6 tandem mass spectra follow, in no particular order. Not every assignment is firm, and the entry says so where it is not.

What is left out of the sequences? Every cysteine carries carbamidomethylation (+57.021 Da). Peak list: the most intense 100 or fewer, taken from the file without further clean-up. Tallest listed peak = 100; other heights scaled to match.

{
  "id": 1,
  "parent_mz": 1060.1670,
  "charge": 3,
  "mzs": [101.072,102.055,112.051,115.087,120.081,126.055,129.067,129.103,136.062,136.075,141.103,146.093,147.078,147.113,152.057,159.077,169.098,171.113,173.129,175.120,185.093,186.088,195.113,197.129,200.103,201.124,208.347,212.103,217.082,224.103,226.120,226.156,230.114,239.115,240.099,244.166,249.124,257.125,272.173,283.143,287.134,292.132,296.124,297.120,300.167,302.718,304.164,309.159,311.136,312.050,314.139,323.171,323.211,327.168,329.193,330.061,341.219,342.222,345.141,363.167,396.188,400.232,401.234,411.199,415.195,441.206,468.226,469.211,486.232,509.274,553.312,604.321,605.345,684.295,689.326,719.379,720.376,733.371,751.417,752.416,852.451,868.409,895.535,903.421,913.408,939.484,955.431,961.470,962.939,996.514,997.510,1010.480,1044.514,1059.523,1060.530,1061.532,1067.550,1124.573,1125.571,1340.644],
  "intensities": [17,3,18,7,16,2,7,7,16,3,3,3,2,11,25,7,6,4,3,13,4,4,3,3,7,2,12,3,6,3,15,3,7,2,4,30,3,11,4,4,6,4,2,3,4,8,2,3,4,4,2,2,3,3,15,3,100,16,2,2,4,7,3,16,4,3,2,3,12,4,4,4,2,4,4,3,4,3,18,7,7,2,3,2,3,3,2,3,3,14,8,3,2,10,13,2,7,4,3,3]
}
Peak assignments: immonium Q at 101.072 | immonium E at 102.055 | y1-H2O at 129.103 | y1 at 147.113 | b2 at 159.077 | y3²⁺ at 171.113 | int GAG at 186.088 | int TGA-H2O at 212.103 | y2-H2O at 226.156 | int TGA at 230.114 | y2 at 244.166 | int PQG at 283.143 | b3 at 287.134 | int PTQ-H2O at 309.159 | int QPP at 323.171 | y3-H2O at 323.211 | int PTQ at 327.168 | y3 at 341.219 | y3+i at 342.222 | int SEQ at 345.141 | int PQGQ at 411.199 | b4 at 415.195 | b5-H2O at 468.226 | b5 at 486.232 | y5-NH3 at 509.274 | b7-H2O at 684.295 | y7 at 751.417 | y7+i at 752.416 | y8 at 852.451 | b9-H2O at 913.408 | y9 at 939.484 | y10 at 996.514 | y10+i at 997.510 | y11 at 1067.550 | y12 at 1124.573 | y12+i at 1125.571 | y14 at 1340.644
Candidates: {"SAQQASEQTIS[+79.9663]PTQLSVDTGAGSTPQGQPPK picked at isotope +2": "70%", "SAQQASEQTISPTQLS[+79.9663]VDTGAGSTPQGQPPK picked at isotope +2": "15%"}
Positional isomers that this scan does not fully resolve.

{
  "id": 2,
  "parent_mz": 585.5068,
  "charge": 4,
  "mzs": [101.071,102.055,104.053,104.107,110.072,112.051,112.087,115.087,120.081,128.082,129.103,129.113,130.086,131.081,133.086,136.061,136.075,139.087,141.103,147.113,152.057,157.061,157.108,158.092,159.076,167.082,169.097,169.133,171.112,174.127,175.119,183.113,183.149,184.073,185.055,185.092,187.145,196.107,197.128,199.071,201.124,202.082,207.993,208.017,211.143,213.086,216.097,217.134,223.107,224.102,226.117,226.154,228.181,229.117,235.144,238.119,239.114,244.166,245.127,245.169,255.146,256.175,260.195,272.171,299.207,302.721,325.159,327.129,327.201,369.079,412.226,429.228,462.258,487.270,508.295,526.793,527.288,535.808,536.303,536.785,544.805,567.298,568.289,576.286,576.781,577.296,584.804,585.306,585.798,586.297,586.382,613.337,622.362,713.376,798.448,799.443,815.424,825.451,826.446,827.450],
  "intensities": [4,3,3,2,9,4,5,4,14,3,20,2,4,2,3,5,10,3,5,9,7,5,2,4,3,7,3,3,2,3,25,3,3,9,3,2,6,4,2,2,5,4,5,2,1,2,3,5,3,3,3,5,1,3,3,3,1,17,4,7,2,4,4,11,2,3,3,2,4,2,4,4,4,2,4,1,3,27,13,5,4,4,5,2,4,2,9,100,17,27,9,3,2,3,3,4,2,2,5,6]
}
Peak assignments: no assignments
Candidates: unidentified

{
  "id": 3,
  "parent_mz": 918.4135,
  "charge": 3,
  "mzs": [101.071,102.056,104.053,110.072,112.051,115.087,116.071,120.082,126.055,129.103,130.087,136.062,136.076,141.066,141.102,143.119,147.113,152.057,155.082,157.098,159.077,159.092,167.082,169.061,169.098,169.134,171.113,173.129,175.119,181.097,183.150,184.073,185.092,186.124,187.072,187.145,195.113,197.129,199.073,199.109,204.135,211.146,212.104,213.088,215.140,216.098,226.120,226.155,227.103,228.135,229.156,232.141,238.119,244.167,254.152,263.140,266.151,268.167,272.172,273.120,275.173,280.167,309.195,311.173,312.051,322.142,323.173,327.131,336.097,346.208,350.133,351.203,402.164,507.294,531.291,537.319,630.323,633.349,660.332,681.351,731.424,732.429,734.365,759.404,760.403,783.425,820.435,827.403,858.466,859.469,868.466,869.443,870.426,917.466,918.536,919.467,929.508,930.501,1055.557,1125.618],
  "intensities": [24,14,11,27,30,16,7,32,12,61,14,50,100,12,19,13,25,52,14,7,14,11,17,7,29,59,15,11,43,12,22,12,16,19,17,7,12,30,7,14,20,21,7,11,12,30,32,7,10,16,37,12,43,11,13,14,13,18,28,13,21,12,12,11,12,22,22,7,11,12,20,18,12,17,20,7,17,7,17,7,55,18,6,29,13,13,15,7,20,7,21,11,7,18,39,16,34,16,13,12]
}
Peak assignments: immonium Q at 101.071 | immonium E at 102.056 | y1-H2O at 129.103 | y1-NH3 at 130.087 | y1 at 147.113 | a2 at 159.077 | b2-H2O at 169.061 | y2-H2O at 186.124 | b2 at 187.072 | y2 at 204.135 | y6²⁺ at 266.151 | y3 at 275.173 | y4 at 346.208 | b4 at 402.164 | y6 at 531.291 | y14-H3PO4²⁺ at 633.349 | y7 at 660.332 | y8 at 759.404 | y8+i at 760.403 | y9 at 858.466 | y9+i at 859.469 | y10 at 929.508 | y12 at 1125.618
Candidates: {"ADSQADNSQEETIGT[+79.9663]PVAVVENAAAGK picked at isotope +1": "90%"}
Modifications: phosphorylation on T15

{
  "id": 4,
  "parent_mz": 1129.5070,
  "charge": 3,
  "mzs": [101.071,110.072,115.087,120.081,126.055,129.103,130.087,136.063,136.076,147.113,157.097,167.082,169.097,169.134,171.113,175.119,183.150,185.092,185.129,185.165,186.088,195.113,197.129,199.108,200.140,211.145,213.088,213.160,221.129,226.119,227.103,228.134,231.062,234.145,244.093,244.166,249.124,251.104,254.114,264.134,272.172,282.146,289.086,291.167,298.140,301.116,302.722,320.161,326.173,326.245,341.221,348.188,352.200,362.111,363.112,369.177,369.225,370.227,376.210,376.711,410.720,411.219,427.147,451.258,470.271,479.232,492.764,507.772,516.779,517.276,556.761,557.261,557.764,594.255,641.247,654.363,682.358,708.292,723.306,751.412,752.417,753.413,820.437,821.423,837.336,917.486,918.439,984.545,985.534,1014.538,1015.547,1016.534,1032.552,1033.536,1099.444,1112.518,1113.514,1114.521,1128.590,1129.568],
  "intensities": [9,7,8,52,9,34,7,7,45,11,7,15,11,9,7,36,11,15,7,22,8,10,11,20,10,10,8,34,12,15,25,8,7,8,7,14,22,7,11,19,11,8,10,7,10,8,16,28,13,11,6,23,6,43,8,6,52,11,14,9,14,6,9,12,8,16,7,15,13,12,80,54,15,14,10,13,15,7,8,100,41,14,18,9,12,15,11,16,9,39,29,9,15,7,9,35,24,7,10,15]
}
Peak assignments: no assignments
Candidates: no peptide assigned

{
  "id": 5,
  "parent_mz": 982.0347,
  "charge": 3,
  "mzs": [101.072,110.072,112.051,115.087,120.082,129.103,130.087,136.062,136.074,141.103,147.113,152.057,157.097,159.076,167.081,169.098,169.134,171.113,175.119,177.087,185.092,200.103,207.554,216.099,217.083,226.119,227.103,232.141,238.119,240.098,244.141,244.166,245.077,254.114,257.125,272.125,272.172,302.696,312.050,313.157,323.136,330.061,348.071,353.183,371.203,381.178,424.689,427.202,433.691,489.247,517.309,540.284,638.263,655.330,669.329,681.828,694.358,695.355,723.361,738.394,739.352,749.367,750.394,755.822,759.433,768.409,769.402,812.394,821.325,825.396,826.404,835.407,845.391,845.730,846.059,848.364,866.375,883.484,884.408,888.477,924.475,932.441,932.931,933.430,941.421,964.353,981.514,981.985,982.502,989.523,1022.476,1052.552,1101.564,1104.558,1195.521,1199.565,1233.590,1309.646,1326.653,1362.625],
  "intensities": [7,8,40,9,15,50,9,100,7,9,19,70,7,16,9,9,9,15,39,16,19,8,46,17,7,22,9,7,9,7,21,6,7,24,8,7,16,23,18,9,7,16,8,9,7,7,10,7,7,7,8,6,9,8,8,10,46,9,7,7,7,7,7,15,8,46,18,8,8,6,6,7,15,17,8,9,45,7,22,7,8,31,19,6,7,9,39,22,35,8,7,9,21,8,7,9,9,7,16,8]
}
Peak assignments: y1-H2O at 129.103 | y1-NH3 at 130.087 | y1 at 147.113 | b2 at 244.141 | b3-H3PO4 at 313.157 | b4-H3PO4 at 427.202 | y4 at 517.309 | b5-H3PO4 at 540.284 | b5 at 638.263 | y11²⁺ at 681.828 | y6 at 759.433 | b7-H3PO4 at 821.325 | y7 at 888.477 | y8 at 989.523 | y9 at 1104.558 | y10 at 1233.590 | y11 at 1362.625
Candidates: {"RSS[+79.9663]NLS[+79.9663]NS[+79.9663]S[+79.9663]TLDEEDTEELRVDK": "40%", "RSS[+79.9663]NLS[+79.9663]NS[+79.9663]ST[+79.9663]LDEEDTEELRVDK": "15%", "RSS[+79.9663]NLS[+79.9663]NSS[+79.9663]T[+79.9663]LDEEDTEELRVDK": "15%", "RS[+79.9663]SNLS[+79.9663]NS[+79.9663]S[+79.9663]TLDEEDTEELRVDK": "5%"}
Positional isomers that this scan does not fully resolve.

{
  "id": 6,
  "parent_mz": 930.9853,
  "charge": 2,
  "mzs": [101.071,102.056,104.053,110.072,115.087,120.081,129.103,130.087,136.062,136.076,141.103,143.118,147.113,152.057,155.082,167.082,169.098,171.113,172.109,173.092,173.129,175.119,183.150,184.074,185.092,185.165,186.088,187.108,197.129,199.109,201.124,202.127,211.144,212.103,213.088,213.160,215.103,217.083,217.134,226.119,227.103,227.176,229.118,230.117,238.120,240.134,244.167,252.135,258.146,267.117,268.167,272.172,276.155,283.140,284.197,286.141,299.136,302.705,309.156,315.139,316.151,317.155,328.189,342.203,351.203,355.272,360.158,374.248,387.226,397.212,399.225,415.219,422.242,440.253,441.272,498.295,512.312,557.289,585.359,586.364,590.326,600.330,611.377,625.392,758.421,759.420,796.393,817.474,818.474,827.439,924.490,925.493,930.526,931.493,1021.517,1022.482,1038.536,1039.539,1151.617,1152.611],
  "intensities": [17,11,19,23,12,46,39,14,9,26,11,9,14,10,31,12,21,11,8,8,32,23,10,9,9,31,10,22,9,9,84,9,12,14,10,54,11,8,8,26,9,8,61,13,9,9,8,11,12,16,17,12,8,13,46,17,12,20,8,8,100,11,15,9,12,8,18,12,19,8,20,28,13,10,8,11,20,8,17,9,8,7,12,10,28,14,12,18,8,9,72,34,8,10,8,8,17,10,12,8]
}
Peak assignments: immonium E at 102.056 | y1-H2O at 129.103 | y1-NH3 at 130.087 | y1 at 147.113 | a2 at 185.165 | b2 at 213.160 | b3 at 284.197 | int AVD at 286.141 | int VDL at 328.189 | int DLL at 342.203 | y3 at 374.248 | int LAVD at 399.225 | int VDLL at 441.272 | b5 at 498.295 | y5 at 590.326 | b6 at 611.377 | y7 at 758.421 | y7+i at 759.420 | y8-H3PO4 at 827.439 | y9-H3PO4 at 924.490 | y9-H3PO4+i at 925.493 | y10-H3PO4 at 1038.536 | y10-H3PO4+i at 1039.539 | y11-H3PO4 at 1151.617 | y11-H3PO4+i at 1152.611
Candidates: {"VLAVDLLNPS[+79.9663]PASEARK picked at isotope +1": "99%"}
Modifications: phosphorylation on S10

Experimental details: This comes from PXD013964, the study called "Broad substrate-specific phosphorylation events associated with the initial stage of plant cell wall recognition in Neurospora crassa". The sample was taken from Neurospora crassa. Digestion: trypsin. MS instrument: Q Exactive.